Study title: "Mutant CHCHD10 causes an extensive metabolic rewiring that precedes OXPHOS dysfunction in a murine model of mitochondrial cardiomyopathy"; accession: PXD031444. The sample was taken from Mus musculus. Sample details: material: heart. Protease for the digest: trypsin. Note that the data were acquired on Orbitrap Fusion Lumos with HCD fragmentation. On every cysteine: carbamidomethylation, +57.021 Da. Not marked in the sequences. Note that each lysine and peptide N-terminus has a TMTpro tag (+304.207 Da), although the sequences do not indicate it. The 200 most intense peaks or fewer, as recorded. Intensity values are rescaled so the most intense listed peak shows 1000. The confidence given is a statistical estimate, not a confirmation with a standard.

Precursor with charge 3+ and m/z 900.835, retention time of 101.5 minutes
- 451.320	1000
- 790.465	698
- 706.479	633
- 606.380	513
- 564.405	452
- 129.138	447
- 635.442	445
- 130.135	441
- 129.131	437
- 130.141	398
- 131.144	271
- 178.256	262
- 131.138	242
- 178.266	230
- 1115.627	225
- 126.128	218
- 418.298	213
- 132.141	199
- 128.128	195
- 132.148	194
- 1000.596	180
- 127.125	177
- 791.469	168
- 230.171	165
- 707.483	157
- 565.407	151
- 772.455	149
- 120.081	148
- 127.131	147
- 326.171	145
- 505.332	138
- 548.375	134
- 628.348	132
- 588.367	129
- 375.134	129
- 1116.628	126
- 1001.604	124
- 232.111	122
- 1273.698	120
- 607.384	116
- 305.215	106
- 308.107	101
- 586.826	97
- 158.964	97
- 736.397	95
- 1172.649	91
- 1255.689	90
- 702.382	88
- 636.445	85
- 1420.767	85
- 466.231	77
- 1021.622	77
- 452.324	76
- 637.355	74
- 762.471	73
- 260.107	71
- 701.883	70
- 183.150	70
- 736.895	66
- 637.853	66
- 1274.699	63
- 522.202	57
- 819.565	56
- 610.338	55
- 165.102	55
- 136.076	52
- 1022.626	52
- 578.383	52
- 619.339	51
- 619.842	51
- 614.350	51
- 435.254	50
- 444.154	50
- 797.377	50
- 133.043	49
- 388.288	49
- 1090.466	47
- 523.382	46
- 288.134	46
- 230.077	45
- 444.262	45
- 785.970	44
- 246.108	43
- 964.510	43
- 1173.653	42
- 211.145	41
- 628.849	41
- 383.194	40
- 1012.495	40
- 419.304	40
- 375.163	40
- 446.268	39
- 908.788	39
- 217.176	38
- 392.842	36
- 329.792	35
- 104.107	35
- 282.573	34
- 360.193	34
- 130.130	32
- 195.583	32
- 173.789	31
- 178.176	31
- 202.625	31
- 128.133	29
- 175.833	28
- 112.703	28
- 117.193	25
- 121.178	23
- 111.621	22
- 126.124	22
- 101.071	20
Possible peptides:
* LSTPSPLDGTFCVDSIAALK (prob. 0.99)
Modified residues: only the fixed ones
Elemental formula: C108[13C]14H200N24[15N]4O37S
Calculated mass: 2699.4701 Da
Bond coverage: 15 of 19
From protein: Three-prime repair exonuclease 1 (Trex1, Q91XB0)
Protein's organism: Mus musculus
Ion assignments:
  451.32 y(1)
  790.47 b(5)
  706.48 y(4)
  606.38 b(3)
  564.41 y(2)
  129.14 reporter
  635.44 y(3)
  130.14 reporter
  129.13 reporter
  130.14 reporter
  131.14 reporter
  131.14 reporter
  1115.63 b(8)
  126.13 reporter
  418.30 b(1)
  132.14 reporter
  128.13 reporter
  132.15 reporter
  1000.60 b(7)
  127.13 reporter
  791.47 b(5) isotope
  707.48 y(4) isotope
  565.41 y(2) isotope
  772.46 b(5)-H2O
  120.08 F immonium
  127.13 reporter
  326.17 internal PLD
  505.33 b(2)
  588.37 b(3)-H2O
  375.13 internal CVD
  1116.63 b(8) isotope
  1001.60 b(7) isotope
  232.11 internal CV-CO
  1273.70 b(10)
  607.38 b(3) isotope
  305.22 intact tag
  308.11 internal FC
  1172.65 b(9)
  1255.69 b(10)-H2O
  636.45 y(3) isotope
  1420.77 b(11)
  1021.62 y(7)
  452.32 y(1) isotope
  762.47 a(5)
  260.11 internal CV
  183.15 internal PL-CO
  1274.70 b(10) isotope
  522.20 internal FCVD
  819.57 y(5)
  1022.63 y(7) isotope
  578.38 a(3)
  133.04 C(cam) immonium
  1173.65 b(9) isotope
  211.15 internal PL
  383.19 internal TPSP
  419.30 b(1) isotope
  130.13 reporter
  128.13 reporter
  126.12 reporter